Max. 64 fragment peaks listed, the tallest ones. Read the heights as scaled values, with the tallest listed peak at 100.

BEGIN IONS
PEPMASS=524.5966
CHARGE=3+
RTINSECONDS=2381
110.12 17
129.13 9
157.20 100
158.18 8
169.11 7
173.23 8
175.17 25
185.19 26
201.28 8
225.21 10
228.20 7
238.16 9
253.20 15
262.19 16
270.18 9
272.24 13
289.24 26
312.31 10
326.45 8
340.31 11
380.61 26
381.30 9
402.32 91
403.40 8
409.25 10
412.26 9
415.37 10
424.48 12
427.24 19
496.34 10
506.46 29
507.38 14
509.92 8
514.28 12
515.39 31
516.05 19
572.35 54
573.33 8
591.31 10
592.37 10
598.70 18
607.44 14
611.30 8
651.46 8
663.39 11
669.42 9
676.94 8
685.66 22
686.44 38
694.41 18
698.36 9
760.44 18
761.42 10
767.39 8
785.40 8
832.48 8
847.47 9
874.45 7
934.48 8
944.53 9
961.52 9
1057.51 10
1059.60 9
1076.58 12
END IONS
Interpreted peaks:
m/z 175.17: y1 +R
m/z 289.24: y2 +N
m/z 402.32: y3 +I
m/z 515.39: y4 +L
m/z 572.35: y5 +G
m/z 686.44: y6 +N
m/z 874.45: y8 +ST
m/z 961.52: y9 +S
m/z 1076.58: y10 +D
m/z 607.44: y11(2+) +H
m/z 694.41: y13(2+) +SS
m/z 185.19: b2 +AI
m/z 272.24: b3 +S
m/z 496.34: b5 +SH
m/z 611.30: b6 +D
m/z 698.36: b7 +S
m/z 785.40: b8 +S
m/z 1057.51: b11 +TNG
m/z 669.42: y6-NH3
m/z 944.53: y9-NH3
m/z 1059.60: y10-NH3
m/z 767.39: b8-H2O
m/z 157.20: a2 or y1-H2O
m/z 110.12: imm. H
m/z 403.40: y3 13C
m/z 573.33: y5 13C
First choice: AISSHDSSTNGLINR
How sure: confident, 99%
Calculated monoisotopic mass: 1570.7699 Da
Mass error: -1.3 ppm
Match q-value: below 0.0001
Observed mass: 1570.768 Da
Order not shown by the fragments: A1-I2

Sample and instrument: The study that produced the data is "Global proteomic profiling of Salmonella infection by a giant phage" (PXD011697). Digestion protease: trypsin. The data come from Orbitrap Fusion Lumos. Fragment tolerance: 0.5 m/z.